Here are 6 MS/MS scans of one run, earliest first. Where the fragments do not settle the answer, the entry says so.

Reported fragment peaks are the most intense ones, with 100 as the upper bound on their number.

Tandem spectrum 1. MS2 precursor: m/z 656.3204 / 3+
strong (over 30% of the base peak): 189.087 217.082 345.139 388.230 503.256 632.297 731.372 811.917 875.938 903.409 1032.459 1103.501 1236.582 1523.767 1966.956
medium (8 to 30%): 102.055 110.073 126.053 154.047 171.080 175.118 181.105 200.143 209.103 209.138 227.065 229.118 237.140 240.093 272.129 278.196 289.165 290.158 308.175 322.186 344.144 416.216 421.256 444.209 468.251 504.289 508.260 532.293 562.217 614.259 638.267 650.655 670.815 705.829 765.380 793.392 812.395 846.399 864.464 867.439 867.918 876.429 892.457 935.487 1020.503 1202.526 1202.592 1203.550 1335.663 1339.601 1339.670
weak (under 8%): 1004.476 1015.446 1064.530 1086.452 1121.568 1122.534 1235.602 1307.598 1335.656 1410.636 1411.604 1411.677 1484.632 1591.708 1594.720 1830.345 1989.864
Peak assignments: 632.297 -> y5, 1103.501 -> y10, 731.372 -> y6, 903.409 -> y8, 503.256 -> y4, 388.230 -> y3, 1236.582 -> b12, 1966.956 -> parent, 1032.459 -> y9, 1523.767 -> y14, 189.087 -> a2, 875.938 -> y16++, 345.139 -> b3, 217.082 -> b2, 811.917 -> y15++, 846.399 -> y7, 322.186 -> internal IAH, 110.073 -> immonium H, 444.209 -> b4, 421.256 -> internal VIAH, 867.439 -> y16-NH3++, 650.655 -> parent-NH3+++, 209.103 -> internal AH, 935.487 -> b9, 289.165 -> y2, 1339.601 -> y12, 705.829 -> y13++, 102.055 -> immonium E, 175.118 -> y1, 344.144 -> internal DVE, 864.464 -> b8, 229.118 -> internal VE, 416.216 -> a4, 468.251 -> b9++, 765.380 -> b7, 1121.568 -> b11, 1064.530 -> b10, 1410.636 -> y13, 1015.446 -> y9-NH3, 1086.452 -> y10-NH3, 1335.656 -> b13
Best candidate: SEQVIAHVAEGDVEDVNR (99%)
Chemical formula: C81H131N25O32
Monoisotopic mass: 1965.9392 Da
Error: +0.1 ppm
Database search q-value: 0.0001

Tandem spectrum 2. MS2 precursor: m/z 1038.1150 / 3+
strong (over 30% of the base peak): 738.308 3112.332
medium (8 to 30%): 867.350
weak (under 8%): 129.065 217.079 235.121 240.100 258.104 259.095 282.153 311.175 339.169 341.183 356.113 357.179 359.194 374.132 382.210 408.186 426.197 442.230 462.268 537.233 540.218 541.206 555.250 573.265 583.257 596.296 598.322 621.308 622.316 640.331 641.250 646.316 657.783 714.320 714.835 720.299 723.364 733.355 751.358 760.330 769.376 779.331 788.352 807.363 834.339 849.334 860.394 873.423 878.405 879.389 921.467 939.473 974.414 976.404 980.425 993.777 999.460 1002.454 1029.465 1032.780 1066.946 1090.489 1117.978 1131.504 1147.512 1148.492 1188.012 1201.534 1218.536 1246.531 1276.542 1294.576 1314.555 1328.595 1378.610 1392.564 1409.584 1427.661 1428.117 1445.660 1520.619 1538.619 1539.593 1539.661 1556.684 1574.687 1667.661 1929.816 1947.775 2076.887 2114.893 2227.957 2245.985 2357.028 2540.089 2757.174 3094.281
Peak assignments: 3112.332 -> parent, 738.308 -> y6, 867.350 -> y7, 849.334 -> y7-H2O, 1148.492 -> y10-NH3, 1409.584 -> y12, 442.230 -> y4-H3PO4, 1188.012 -> b21++, 980.425 -> y8, 359.194 -> y3, 2245.985 -> b20, 1538.619 -> y13, 339.169 -> b3-H2O, 1314.555 -> b12-H2O, 258.104 -> b2, 878.405 -> b8, 240.100 -> b2-H2O, 2114.893 -> b19-H2O, 640.331 -> y6-H3PO4, 720.299 -> y6-H2O, 2540.089 -> y22, 1328.595 -> b24-H3PO4++, 1218.536 -> b11, 1066.946 -> b19++, 537.233 -> b10-NH3++, 1556.684 -> b14-H2O, 860.394 -> b8-H2O, 1276.542 -> y11-H2O, 357.179 -> b3, 714.320 -> b13-H2O++, 974.414 -> b17++, 1428.117 -> y25++, 426.197 -> b4-H2O, 1667.661 -> y14, 2227.957 -> b20-H2O, 1427.661 -> b13-H2O, 714.835 -> b13-NH3++, 235.121 -> internal PH, 555.250 -> b5-H2O, 939.473 -> y9-H3PO4, 1445.660 -> b13, 1294.576 -> y11, 1520.619 -> y13-H2O, 2357.028 -> b21-H2O, 341.183 -> y3-H2O, 807.363 -> b7, 769.376 -> y7-H3PO4, 583.257 -> y10++, 1147.512 -> y10-H2O, 1201.534 -> b11-NH3, 1392.564 -> y12-NH3, 1090.489 -> b10, 657.783 -> b12-H2O++, 1929.816 -> b17-H2O, 1117.978 -> y19++, 641.250 -> y5, 1574.687 -> b14, 779.331 -> b14-NH3++, 834.339 -> y14++
Best candidate: EQVSEPHAPDQNLEEDEQGIEPTT[+79.9663]PDK (98%)
Chemical formula: C126H195N34O56P
Monoisotopic mass: 3111.3194 Da
Error: +1.2 ppm

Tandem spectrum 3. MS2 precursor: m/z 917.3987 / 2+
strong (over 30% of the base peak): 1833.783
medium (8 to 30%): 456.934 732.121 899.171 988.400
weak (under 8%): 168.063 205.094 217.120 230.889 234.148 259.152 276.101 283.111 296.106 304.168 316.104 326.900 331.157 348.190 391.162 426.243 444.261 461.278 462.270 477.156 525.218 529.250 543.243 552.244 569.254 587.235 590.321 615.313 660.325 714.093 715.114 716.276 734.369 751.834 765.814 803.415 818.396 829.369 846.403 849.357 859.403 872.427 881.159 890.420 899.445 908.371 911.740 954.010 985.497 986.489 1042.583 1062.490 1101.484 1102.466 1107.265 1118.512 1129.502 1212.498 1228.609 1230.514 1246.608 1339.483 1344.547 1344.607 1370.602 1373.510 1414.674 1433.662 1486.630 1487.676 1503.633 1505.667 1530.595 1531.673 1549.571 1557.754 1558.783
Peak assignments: 1833.783 -> parent, 988.400 -> y9, 348.190 -> y3, 890.420 -> y9-H3PO4, 1101.484 -> y10, 716.276 -> b7-NH3, 829.369 -> b8-NH3, 846.403 -> b8, 734.369 -> y7, 461.278 -> y4, 1246.608 -> y12-H3PO4, 1212.498 -> y11-H2O, 1344.547 -> y12, 587.235 -> b6-NH3, 765.814 -> y14++, 331.157 -> y3-NH3, 590.321 -> y5, 1373.510 -> b13, 660.325 -> y6-NH3, 205.094 -> b2, 304.168 -> b3, 234.148 -> y2, 1230.514 -> y11, 1486.630 -> b14, 217.120 -> y2-NH3
Best candidate: GFVGENEISS[+79.9663]GSELNSK (50%); or GFVGENEIS[+79.9663]SGSELNSK (50%)
The site of the modification is ambiguous.

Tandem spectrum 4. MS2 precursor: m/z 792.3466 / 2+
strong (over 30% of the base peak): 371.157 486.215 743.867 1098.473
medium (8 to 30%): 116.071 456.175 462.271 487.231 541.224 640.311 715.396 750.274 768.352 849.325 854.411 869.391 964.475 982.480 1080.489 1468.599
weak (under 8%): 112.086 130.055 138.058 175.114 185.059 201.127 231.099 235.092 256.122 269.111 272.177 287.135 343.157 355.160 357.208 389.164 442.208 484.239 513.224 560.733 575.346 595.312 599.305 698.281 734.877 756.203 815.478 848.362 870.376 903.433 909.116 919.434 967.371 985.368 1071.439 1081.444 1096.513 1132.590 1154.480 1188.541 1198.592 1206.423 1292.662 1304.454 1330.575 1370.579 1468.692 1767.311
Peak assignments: 486.215 -> y5, 371.157 -> y4-H2O, 1098.473 -> b10, 116.071 -> y1, 1468.599 -> b14, 967.371 -> b9-H2O, 389.164 -> y4, 231.099 -> y2, 343.157 -> b4-H3PO4, 599.305 -> y6, 985.368 -> b9, 1081.444 -> b10-NH3, 1198.592 -> b12-H3PO4
Best candidate: VSS[+79.9663]SSDLQTIPTGDP (25%); or VS[+79.9663]SSSDLQTIPTGDP (20%); or VSSS[+79.9663]SDLQTIPTGDP (20%); or VSSSS[+79.9663]DLQTIPTGDP (15%); or something else (20%)
The site of the modification is ambiguous.

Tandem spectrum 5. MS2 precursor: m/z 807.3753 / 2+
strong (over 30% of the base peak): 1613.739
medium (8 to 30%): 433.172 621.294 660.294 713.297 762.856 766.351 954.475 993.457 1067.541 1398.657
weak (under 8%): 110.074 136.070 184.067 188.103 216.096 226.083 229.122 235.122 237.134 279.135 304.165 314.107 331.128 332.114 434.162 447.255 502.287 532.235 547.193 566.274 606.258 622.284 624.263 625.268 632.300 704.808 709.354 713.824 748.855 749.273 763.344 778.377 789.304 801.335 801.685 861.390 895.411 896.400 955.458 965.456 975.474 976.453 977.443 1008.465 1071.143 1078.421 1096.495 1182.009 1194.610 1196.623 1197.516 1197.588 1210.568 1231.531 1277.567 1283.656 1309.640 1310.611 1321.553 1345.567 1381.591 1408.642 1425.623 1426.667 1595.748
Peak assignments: 1613.739 -> parent, 954.475 -> y8, 660.294 -> b6, 1398.657 -> y12, 1067.541 -> y9, 547.193 -> b5, 216.096 -> b2, 188.103 -> a2, 314.107 -> y2, 1381.591 -> y12-NH3
Best candidate: QSESDLQKALAES[+79.9663]K (45%); or QSESDLQKAIAES[+79.9663]K (45%); or something else (10%)
Mass alone cannot separate the I and L versions.

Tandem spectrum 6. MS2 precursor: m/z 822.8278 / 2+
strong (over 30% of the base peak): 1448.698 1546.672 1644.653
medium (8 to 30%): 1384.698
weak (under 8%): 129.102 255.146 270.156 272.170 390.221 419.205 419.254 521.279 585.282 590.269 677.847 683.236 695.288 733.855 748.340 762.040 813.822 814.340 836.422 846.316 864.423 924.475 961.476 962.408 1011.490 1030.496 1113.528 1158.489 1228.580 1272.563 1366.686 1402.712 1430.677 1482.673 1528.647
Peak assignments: 1644.653 -> parent, 585.282 -> y5-H3PO4, 962.408 -> b8, 272.170 -> y2, 748.340 -> y6-H3PO4, 864.423 -> b8-H3PO4, 255.146 -> y2-NH3, 813.822 -> parent-H2O++, 419.205 -> y3, 846.316 -> y6, 961.476 -> b9-H3PO4
Best candidate: S[+79.9663]LSSSTRYPS[+79.9663]M[+15.9949]PR (60%); or SLS[+79.9663]SSTRYPS[+79.9663]M[+15.9949]PR (15%); or SLSS[+79.9663]STRYPS[+79.9663]M[+15.9949]PR (10%); or SLSSS[+79.9663]TRYPS[+79.9663]M[+15.9949]PR (5%); or something else (10%)
The site of the modification is ambiguous.

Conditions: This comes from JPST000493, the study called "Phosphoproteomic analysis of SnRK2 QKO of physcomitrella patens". Sample details: organism: Physcomitrella patens. The proteins were cleaved with trypsin. Instrument: TripleTOF 5600.